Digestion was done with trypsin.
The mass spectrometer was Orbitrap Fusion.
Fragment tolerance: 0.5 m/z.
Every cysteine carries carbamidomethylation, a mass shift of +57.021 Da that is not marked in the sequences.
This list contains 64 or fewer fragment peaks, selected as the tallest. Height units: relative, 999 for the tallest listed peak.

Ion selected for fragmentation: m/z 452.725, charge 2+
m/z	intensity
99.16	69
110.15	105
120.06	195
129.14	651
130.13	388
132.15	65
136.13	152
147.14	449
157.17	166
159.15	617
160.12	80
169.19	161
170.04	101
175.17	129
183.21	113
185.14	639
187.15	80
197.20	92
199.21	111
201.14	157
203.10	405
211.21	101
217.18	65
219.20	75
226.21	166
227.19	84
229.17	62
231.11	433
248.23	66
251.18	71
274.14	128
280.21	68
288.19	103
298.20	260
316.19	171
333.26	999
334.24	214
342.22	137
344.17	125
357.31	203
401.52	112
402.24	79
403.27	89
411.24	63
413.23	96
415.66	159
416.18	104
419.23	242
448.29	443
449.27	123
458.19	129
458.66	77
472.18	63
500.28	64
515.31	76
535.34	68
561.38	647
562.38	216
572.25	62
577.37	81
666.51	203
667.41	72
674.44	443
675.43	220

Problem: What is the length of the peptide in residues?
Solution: It has 7 residues.

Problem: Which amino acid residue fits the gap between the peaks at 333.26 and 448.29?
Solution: Gap: 115.03 | Match: aspartate (D) | Residue mass: 115.03

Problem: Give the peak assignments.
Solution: 129.14 y1-18; 147.14 y1; 159.15 immonium W; 203.10 a2; 231.11 b2; 316.19 a3 or y2-17; 333.26 y2; 344.17 b3; 448.29 y3; 449.27 y3 iso1; 561.38 y4; 562.38 y4 iso1; 572.25 b5; 674.44 y5; 675.43 y5 iso1

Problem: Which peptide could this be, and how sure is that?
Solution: DDLLDWK (prob. 0.99)

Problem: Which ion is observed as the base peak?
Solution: The peak at m/z 333.26 is assigned to y2, which represents the last 2 residues (WK), charge 1+.

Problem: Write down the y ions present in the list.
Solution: y1, y2, y3, y4 and y5.

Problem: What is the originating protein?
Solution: Polyprenyl synthetase (Nmar_0287, A9A3Z9), residues 216 to 222.

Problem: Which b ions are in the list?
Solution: b2, b3 and b5.